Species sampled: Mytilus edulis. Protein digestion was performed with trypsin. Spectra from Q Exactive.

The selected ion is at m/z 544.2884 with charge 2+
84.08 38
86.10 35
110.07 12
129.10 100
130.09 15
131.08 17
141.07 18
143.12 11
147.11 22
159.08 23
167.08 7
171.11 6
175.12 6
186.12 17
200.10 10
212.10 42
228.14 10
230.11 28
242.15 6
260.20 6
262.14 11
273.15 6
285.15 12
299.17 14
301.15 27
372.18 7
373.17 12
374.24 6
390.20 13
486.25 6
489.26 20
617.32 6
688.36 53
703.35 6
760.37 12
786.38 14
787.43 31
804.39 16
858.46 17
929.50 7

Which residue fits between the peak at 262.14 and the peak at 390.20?
It works out to 128.06, which fits glutamine (Q) (residue mass 128.06).

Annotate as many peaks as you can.
y(1) (147.11); y(2) (262.14); y(3) (390.20); y(4) (489.26); y(5) (617.32); y(6) (688.36); y(7) (787.43); y(8) (858.46); y(9) (929.50); b(2) (159.08); b(3) (230.11); b(4) (301.15); y(1)-H2O (129.10); y(1)-NH3 (130.09); y(3)-H2O (372.18); y(3)-NH3 (373.17); b(2)-H2O (141.07); b(3)-H2O (212.10); a(2) (131.08); a(4) (273.15); internal AV-CO (143.12); internal AV (171.11); internal AQ (200.10); internal QV (228.14); internal AAV (242.15); internal VAQ (299.17); K-NH3 immonium (84.08)

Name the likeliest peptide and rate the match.
#1 ASAAVAQVQDK (very strong)